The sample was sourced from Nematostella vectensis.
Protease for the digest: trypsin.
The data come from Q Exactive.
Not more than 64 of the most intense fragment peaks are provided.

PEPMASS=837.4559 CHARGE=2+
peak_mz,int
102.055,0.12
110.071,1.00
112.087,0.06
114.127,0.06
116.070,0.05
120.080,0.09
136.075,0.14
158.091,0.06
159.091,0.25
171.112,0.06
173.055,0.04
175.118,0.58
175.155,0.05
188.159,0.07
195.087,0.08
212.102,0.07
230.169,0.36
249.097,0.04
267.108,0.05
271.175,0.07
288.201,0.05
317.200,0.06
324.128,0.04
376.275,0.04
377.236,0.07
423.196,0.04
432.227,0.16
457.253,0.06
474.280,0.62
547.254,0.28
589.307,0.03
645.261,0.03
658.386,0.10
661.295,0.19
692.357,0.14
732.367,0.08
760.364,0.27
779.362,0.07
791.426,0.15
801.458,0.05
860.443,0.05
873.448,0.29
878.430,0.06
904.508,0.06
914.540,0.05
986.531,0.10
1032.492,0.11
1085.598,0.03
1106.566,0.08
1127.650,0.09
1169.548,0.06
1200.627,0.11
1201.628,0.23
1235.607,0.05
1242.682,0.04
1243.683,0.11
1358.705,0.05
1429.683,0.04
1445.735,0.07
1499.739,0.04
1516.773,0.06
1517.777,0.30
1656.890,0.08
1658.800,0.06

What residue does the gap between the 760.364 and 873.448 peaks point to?
The residue mass of leucine or isoleucine (L/I) is 113.084, which matches the gap of 113.084.

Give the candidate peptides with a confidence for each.
(+229.16)-SDDNVIIVDWIR
Chance of being right: 0.99
Other contenders: -

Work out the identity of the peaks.
y_3+ 474.280
y_1+ 175.118
intact tag 230.169
b_6+ 873.448
b_3+ 547.254
b_5+ 760.364
immonium W 159.091
b_4+ 661.295
b_2+ 432.227
b_9+ 1200.627
b_7+ 986.531
y_9+ 1127.650
a_5+ 732.367
y_2-NH3+ 271.175
immonium R-NH3 112.087
y_1-NH3+ 158.091
b_1+ 317.200
y_3-NH3+ 457.253
y_2+ 288.201
y_6+ 801.458
y_7+ 914.540
y_10+ 1242.682
b_8+ 1085.598
y_4+ 589.307

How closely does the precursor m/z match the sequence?
Calculated m/z: 837.4566; error: -0.9 ppm.